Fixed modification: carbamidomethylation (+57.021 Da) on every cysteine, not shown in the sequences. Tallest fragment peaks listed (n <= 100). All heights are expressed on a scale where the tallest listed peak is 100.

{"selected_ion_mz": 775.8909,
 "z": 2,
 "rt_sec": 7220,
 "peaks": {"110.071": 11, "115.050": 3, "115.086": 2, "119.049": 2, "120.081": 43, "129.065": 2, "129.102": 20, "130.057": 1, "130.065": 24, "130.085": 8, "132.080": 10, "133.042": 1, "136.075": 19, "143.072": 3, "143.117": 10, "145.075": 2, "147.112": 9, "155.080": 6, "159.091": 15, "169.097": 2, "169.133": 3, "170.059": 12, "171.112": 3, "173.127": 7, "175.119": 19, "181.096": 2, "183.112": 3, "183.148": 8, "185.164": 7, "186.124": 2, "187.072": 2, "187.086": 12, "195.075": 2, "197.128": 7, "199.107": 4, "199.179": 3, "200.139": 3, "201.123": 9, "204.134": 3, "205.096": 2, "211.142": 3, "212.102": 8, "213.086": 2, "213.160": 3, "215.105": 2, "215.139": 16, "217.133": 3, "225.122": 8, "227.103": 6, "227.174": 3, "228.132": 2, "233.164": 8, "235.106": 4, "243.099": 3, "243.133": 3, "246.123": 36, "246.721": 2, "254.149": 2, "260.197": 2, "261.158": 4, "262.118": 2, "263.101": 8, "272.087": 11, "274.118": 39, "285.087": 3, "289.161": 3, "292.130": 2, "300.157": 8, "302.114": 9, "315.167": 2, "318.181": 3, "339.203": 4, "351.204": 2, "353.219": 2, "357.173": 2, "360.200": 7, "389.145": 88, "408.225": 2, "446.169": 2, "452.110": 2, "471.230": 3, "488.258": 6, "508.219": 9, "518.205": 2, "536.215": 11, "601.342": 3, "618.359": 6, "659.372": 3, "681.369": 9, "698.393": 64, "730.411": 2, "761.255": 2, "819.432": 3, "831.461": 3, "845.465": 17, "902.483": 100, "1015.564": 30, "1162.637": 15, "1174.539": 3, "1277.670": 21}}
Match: SWDFIGFPLQANR
Posterior probability: 99%
Calculated mass: 1549.7678 Da; Precursor error: -0.3 ppm; Explained intensity: 65%; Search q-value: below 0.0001; Stretches of unproven order: S1-W2
Peak annotations: [(120.081, "F immonium"), (143.117, "IG-CO internal"), (159.091, "W immonium"), (171.112, "IG internal"), (175.119, "y1"), (183.148, "PL-CO internal"), (205.096, "GF internal"), (211.142, "PL internal"), (233.164, "FI-CO internal"), (235.106, "DF-CO internal"), (246.123, "a2"), (261.158, "FI internal"), (263.101, "DF internal"), (274.118, "b2"), (289.161, "y2"), (302.114, "WD internal"), (318.181, "FIG internal"), (339.203, "PLQ internal"), (360.200, "y3"), (389.145, "b3"), (471.230, "y4-NH3"), (488.258, "y4"), (508.219, "a4"), (518.205, "b4-H2O"), (536.215, "b4"), (601.342, "y5"), (681.369, "y6-NH3"), (698.393, "y6"), (845.465, "y7"), (902.483, "y8"), (1015.564, "y9"), (1162.637, "y10"), (1277.670, "y11")]

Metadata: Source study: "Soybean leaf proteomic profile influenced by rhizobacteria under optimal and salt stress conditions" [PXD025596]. Source species: Glycine max. The sample: material: leaf; setting: growth chamber, vermiculite; time: 28 days after planting. The proteins had been digested by trypsin. Spectrometer: Q Exactive HF.